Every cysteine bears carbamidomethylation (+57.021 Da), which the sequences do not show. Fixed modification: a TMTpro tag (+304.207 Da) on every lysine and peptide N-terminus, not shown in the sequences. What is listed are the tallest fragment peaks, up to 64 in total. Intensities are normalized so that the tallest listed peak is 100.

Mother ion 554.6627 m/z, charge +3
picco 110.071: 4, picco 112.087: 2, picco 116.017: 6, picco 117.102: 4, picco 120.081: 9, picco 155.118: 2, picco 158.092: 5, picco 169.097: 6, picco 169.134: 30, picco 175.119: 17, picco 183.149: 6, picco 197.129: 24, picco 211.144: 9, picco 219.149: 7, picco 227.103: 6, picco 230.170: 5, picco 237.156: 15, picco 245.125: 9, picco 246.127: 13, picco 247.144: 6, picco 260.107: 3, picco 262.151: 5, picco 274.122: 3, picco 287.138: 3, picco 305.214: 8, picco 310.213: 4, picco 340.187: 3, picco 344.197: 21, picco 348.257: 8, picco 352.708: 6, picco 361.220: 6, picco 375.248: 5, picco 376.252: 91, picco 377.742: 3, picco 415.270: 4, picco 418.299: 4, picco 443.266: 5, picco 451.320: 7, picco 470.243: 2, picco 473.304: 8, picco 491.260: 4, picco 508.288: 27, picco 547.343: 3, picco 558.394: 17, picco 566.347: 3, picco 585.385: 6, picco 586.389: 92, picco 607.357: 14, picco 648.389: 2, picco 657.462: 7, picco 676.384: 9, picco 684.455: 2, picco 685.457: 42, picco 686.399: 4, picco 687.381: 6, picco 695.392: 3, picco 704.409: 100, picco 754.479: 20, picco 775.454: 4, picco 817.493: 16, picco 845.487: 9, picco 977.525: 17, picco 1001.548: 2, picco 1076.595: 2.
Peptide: APLVCLPVFVSR
How sure: high, 99%
Mods: only the fixed ones
Elemental formula: C71[13C]7H129N17[15N]2O18S
Mass error: +0.2 ppm
Share of listed intensity explained: 83%
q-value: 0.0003
Protein's organism: Homo sapiens
Measured neutral mass: 1660.966 Da
Order not shown by the fragments: none
Annotation:
y1+: 175.119
y2+: 262.151
y3+: 361.220
y4+: 508.288
y5+: 607.357
y6+: 704.409
y6++: 352.708
y7+: 817.493
y8+: 977.525
y9+: 1076.595
b1+: 376.252
b2+: 473.304
b3+: 586.389
b4+: 685.457
b5+: 845.487
y1-NH3+: 158.092
y2-NH3+: 245.125
y3-NH3+: 344.197
y4-NH3+: 491.260
y6-H2O+: 686.399
y6-NH3+: 687.381
a1+: 348.257
a3+: 558.394
a4+: 657.462
int PV-CO: 169.134
int PL-CO: 183.149
int PV: 197.129
int PL: 211.144
int VF-CO: 219.149
int CL-CO: 246.127
int VF: 247.144
int VC: 260.107
int CL: 274.122
int PLV: 310.213
int PVFV: 443.266
int PLVC: 470.243
Imm-R-NH3: 112.087
Imm-F: 120.081
whole tag: 305.214
Likely co-fragmented peptide: IEEVPELPLVVEDK (4+, m/z 555.08): y1+ 451.320, b2+ 547.343, y2+ 566.347, b3+ 676.384, y3+ 695.392, b4+ 775.454, b6+ 1001.548

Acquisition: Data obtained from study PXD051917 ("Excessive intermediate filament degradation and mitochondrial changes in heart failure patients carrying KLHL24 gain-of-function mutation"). The biological source of the sample is Homo sapiens. enzyme=trypsin. Data were collected with HCD fragmentation on Orbitrap Exploris 480.